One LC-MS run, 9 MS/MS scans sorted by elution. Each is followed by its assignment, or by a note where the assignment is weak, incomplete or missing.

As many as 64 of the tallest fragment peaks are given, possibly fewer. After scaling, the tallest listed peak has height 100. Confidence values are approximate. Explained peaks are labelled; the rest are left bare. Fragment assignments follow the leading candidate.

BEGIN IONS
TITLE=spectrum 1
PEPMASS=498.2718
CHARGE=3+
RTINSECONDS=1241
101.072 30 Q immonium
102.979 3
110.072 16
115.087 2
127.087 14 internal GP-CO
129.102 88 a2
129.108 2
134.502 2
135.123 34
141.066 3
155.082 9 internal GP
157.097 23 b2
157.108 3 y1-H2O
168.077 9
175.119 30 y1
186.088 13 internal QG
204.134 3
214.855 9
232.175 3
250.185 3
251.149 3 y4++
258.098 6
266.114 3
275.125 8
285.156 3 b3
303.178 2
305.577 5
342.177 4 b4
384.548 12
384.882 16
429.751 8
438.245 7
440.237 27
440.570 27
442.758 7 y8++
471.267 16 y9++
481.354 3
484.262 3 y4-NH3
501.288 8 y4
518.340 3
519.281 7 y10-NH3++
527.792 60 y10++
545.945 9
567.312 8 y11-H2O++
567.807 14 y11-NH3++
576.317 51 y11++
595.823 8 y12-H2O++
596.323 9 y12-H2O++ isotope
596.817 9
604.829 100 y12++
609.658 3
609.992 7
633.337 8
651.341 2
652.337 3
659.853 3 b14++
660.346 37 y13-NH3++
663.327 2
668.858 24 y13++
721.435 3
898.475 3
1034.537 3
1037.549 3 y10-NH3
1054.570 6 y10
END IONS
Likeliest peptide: GVQGPP(+15.99)GPTGKP(+15.99)GRR, likely

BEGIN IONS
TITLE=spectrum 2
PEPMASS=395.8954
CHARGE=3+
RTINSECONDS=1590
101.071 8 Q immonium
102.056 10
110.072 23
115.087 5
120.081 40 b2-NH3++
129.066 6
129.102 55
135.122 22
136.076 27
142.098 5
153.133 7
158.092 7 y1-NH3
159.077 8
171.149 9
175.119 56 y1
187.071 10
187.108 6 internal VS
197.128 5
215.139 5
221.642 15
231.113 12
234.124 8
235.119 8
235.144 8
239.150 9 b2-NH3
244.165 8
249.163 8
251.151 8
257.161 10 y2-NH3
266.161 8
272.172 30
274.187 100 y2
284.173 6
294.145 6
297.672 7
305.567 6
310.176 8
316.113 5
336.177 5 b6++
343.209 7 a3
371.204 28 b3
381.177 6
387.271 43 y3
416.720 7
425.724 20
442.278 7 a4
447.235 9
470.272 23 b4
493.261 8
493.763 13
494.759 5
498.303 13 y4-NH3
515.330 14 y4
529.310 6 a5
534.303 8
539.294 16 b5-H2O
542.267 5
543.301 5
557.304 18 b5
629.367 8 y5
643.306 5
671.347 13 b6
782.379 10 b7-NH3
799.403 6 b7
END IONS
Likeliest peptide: VRDVSNQIVR, near certain
Intensity explained: 51%

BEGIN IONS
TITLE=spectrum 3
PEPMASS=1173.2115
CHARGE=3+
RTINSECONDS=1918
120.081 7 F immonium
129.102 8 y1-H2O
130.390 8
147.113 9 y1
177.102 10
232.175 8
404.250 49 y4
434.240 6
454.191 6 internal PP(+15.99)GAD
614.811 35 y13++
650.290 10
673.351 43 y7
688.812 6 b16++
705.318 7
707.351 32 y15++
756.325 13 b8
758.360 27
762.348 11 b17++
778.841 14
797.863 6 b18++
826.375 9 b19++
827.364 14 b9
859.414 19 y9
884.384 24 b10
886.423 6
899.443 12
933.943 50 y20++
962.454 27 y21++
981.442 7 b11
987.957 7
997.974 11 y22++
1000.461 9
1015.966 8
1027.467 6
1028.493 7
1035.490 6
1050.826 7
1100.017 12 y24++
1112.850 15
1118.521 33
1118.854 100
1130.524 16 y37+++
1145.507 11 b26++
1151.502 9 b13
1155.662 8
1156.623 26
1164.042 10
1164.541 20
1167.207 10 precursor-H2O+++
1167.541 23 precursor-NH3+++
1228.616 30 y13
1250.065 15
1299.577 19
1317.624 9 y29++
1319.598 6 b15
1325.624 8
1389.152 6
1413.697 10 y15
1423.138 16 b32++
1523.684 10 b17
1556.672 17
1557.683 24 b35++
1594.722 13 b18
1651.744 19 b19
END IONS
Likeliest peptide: GAP(+15.99)GDRGEAGPP(+15.99)GPAGFAGPP(+15.99)GADGQP(+15.99)GAKGEPGDTGVK, long shot

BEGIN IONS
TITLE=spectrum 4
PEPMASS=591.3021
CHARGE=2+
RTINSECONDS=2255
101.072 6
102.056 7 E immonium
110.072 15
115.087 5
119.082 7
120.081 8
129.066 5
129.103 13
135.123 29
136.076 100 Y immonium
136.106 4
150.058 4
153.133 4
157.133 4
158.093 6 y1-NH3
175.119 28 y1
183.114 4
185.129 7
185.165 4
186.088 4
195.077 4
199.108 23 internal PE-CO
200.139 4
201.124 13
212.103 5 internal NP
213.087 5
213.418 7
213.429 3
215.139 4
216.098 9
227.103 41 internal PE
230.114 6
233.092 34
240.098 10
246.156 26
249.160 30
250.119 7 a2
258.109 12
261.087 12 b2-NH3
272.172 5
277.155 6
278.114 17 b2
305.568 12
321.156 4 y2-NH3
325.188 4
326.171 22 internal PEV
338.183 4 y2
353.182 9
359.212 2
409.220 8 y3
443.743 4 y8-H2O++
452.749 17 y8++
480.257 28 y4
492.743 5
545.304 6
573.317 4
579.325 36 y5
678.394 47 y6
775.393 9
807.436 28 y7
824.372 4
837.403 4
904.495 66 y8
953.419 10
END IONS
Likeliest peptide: YNPEVVAAYR, near certain
Intensity explained: 58%

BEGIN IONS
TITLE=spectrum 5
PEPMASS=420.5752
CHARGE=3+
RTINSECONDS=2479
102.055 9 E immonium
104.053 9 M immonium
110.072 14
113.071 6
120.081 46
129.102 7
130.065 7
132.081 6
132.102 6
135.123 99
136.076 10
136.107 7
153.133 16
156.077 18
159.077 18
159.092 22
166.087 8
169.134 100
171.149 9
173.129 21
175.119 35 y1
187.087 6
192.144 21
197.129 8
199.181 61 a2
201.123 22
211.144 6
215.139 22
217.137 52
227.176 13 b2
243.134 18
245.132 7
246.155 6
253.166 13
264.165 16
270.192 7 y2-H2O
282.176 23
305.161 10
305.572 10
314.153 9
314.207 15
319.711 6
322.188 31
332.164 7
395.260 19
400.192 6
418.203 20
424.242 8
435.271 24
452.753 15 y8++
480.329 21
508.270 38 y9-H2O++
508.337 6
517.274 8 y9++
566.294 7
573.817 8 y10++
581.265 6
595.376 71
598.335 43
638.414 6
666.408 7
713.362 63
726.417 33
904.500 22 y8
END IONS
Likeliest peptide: LLEEIGM(+15.99)GLLR, long shot

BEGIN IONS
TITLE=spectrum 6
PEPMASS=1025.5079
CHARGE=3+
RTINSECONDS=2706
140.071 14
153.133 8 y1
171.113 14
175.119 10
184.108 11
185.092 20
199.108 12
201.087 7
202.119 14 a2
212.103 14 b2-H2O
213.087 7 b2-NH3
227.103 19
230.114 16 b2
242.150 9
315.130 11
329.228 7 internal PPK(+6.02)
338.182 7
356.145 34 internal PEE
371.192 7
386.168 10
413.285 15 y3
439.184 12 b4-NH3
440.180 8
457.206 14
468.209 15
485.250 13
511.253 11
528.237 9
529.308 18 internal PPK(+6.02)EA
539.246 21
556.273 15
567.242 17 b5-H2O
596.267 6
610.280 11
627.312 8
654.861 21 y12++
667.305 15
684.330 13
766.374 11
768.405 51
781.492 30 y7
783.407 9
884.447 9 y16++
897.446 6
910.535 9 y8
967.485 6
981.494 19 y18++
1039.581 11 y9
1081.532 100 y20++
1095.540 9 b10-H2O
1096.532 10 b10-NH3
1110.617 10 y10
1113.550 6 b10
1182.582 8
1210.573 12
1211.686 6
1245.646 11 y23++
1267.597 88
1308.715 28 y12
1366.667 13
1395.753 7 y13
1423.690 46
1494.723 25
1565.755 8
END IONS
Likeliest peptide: QTPEEPPK(+6.02)EAPPEDQSPTAEEPTGIFLK(+6.02), very likely
Intensity explained: 43%

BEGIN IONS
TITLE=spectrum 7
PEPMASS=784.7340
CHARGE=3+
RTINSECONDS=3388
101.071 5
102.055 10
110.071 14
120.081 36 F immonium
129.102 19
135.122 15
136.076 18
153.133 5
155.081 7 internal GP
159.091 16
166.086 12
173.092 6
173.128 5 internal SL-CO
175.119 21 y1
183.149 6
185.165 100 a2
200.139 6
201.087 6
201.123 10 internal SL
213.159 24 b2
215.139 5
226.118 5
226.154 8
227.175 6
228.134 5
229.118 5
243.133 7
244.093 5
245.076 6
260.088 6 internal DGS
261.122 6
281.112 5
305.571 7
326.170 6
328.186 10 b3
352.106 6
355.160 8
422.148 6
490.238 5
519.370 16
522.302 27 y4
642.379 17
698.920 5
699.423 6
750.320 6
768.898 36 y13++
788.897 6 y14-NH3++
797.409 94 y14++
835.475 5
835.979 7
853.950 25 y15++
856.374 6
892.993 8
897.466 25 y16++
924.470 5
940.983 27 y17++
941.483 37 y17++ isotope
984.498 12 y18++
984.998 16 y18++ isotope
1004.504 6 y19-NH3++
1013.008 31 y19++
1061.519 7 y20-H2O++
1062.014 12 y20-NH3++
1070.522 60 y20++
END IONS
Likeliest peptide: LVDGSSSLGPSNFNAIRDFVTR, very likely
Intensity explained: 67%

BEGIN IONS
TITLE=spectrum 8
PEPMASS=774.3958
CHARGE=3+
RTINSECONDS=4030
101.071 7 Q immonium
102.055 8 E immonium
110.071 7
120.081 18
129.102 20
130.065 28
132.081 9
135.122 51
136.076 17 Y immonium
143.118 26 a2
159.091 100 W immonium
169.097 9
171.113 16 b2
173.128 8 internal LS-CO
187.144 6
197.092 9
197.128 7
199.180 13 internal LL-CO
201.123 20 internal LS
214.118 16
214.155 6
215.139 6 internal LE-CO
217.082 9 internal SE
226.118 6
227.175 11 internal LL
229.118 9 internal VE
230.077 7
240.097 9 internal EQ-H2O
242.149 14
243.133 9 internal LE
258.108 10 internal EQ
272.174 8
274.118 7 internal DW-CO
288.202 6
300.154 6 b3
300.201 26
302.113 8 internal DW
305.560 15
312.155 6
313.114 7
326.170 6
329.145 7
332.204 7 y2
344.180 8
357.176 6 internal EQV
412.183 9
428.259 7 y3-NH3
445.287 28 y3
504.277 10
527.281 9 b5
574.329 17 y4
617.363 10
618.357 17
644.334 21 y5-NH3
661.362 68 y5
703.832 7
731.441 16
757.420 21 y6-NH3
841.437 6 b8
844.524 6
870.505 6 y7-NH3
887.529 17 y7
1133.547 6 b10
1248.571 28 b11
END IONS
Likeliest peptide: GLEQVEKGYEDWLLSEIRR(+0.98), likely; or GLEQVEKGYEDWLLSEIR(+0.98)R, long shot

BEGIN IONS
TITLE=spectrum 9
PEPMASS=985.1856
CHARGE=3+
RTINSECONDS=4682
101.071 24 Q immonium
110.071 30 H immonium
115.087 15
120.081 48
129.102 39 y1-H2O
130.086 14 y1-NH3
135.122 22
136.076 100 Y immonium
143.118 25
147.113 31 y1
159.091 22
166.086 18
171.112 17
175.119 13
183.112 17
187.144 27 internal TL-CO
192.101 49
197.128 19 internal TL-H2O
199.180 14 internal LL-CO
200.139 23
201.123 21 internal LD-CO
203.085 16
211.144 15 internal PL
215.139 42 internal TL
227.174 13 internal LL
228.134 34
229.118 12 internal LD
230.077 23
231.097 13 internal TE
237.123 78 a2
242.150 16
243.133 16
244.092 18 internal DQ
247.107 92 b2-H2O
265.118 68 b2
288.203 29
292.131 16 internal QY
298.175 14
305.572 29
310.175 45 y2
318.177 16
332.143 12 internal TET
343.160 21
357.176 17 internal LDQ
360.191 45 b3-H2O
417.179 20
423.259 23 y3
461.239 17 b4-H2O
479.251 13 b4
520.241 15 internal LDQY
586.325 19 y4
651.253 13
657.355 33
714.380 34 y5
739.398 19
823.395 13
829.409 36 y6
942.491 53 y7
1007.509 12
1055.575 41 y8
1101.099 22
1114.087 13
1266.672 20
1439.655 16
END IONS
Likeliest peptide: YTLTETPLLHTAQEAARILDQYLYK isolated at M+2, toss-up; or YTLTETPLLHTAQ(+0.98)EAARILDQYLYK isolated at M+1, toss-up

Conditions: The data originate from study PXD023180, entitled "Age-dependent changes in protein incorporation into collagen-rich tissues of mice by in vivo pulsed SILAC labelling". The biological source of the sample is Mus musculus. Male mice were fed a heavy-lysine SILAC diet for 3-week pulses at different ages (weaning to 7 weeks, with or without a 3-week light chase; 12–15 weeks; 42–45 weeks). The study measured new protein incorporation into cartilage, bone, skin and plasma to follow proteome turnover during skeletal growth and ageing. Experimental condition: treatment: pulsed SILAC heavy lysine diet. The digestion used trypsin. Precursors were fragmented using HCD.